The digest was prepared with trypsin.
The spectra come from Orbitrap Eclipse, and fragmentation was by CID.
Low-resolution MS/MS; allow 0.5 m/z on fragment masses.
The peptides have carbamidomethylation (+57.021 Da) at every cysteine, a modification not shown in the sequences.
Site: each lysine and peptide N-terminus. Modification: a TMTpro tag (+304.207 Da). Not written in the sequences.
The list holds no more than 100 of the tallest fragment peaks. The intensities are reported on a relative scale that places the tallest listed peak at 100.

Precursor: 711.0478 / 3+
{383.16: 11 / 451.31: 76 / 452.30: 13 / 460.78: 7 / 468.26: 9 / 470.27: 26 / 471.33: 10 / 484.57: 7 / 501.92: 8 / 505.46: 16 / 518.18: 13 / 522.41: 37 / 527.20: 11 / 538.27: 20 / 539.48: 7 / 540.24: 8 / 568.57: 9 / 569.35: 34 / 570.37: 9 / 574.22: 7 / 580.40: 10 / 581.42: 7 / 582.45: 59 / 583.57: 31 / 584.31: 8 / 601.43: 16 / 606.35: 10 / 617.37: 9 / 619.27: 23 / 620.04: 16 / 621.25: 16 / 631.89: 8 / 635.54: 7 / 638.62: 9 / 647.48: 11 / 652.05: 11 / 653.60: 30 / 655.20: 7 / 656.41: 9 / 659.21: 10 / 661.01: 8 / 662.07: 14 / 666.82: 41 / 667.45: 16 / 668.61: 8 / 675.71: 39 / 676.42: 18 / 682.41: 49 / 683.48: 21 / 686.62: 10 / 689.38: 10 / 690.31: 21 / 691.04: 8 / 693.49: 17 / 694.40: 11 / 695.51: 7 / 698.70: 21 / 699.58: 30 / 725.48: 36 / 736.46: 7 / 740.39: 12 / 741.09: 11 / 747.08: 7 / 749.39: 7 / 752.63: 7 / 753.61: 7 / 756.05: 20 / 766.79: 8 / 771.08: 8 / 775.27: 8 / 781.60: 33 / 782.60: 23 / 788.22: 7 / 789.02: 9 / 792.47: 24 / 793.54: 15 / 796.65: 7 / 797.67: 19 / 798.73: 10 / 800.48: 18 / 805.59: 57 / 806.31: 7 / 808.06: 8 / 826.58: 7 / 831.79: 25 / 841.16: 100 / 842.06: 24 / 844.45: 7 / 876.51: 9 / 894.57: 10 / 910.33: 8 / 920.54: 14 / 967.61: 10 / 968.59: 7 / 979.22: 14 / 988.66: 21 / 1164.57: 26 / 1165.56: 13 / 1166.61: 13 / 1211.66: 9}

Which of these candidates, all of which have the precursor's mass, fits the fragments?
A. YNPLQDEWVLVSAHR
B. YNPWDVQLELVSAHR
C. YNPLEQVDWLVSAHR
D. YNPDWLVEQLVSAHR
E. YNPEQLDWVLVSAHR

Selected: A, YNPLQDEWVLVSAHR. In terms of matched b and y ions, the counts are 16 for A, 9 for B, 9 for C, 8 for D and 14 for E.

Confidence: 0.99
Identified fragments:
m/z 383.16: y3
m/z 468.26: b1
m/z 470.27: y4
m/z 471.33: y4 isotope
m/z 569.35: y5
m/z 570.37: y5 isotope
m/z 582.45: b2
m/z 606.35: y10^2
m/z 666.82: b8-H2O^2
m/z 675.71: b8^2
m/z 682.41: y6
m/z 683.48: y6 isotope
m/z 725.48: b9^2
m/z 781.60: y7
m/z 792.47: b4
m/z 793.54: b4 isotope
m/z 920.54: b5
m/z 967.61: y8
m/z 968.59: y8 isotope
m/z 979.22: b14^2
m/z 1164.57: b7
m/z 1165.56: b7 isotope
m/z 1211.66: y10